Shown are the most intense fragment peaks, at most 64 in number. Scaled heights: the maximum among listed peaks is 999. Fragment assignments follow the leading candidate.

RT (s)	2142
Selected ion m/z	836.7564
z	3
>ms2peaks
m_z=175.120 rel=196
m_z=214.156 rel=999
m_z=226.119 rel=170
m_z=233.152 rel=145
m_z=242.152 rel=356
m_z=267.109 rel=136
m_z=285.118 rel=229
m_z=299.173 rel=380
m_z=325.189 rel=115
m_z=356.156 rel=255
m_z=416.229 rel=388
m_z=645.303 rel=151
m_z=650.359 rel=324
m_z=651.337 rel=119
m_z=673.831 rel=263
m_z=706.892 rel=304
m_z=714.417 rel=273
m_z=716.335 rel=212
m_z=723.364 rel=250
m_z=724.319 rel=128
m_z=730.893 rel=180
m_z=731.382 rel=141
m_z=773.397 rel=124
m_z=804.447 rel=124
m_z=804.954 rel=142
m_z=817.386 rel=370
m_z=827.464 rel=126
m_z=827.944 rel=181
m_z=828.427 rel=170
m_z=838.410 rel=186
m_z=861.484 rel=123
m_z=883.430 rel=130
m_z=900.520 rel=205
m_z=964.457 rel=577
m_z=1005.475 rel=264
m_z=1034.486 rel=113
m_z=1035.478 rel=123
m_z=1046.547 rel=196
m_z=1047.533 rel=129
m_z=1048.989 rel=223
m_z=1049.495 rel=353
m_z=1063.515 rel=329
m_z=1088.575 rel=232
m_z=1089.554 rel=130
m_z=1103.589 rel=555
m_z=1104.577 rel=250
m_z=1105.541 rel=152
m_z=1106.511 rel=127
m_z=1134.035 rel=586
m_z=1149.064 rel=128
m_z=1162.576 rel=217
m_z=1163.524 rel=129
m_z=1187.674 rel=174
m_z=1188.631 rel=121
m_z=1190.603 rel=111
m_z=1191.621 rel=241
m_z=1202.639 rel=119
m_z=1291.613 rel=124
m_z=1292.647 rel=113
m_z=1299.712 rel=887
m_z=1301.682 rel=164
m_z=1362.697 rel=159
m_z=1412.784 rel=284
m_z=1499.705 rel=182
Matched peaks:
y1+: 175.12
y4+: 416.23
y6+: 645.30
y7+: 716.34
y8+: 817.39
y9+: 964.46
y10+: 1063.52
y11+: 1162.58
y12+: 1291.61
y14+: 1499.71
y16++: 883.43
y18++: 1005.48
y19++: 1048.99
y20++: 1105.54
y21++: 1134.04
y22++: 1190.60
b2+: 242.15
b3+: 299.17
b12++: 673.83
b13++: 723.36
a2+: 214.16
int(HE): 267.11
y19++ isotope: 1049.50
Top hit: (+57.02)-ALGISPFHEHAEVVFTANDSGPR
Assignment confidence: 0.80

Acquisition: Sample source (organism): Homo sapiens. Recorded for this sample: material: kidney biopsy, formalin-fixed paraffin-embedded; clinical group: focal segmental glomerulosclerosis (children). Digestion: trypsin. The spectra come from Q Exactive HF, and fragmentation was by HCD.